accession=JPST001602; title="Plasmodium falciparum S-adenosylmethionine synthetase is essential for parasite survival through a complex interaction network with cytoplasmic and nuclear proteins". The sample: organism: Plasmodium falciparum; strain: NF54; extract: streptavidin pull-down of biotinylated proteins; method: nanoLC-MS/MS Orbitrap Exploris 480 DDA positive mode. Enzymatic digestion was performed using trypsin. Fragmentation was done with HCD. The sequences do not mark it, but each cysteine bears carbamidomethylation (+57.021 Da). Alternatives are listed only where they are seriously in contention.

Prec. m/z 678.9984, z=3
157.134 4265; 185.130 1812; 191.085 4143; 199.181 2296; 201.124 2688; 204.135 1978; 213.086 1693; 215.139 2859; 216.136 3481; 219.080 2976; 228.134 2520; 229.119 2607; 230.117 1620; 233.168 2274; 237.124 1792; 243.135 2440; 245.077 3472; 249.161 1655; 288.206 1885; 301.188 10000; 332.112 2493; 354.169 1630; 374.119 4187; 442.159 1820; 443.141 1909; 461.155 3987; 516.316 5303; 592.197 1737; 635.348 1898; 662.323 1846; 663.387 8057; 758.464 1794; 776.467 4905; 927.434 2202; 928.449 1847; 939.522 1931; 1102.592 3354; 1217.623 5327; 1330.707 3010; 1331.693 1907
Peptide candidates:
  MSDEEIIDYYLFSKPGK (confident)
Modified residues: none
Calculated mass: 2033.9656 Da
Precursor error: +3.8 ppm
Share of listed intensity explained: 69%
Bond coverage: 10 of 16
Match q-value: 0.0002
Annotation: 204.14 is y(2), 301.19 is y(3), 516.32 is y(5), 663.39 is y(6), 776.47 is y(7), 1102.59 is y(9), 1217.62 is y(10), 1330.71 is y(11), 219.08 is b(2), 592.20 is b(5), 758.46 is y(7)-H2O, 191.09 is a(2), 201.12 is int ID-CO, 215.14 is int EI-CO, 216.14 is int SK, 229.12 is int ID, 243.14 is int EI, 245.08 is int DE, 332.11 is int SDE, 374.12 is int DEE, 442.16 is int DYY, 461.16 is int SDEE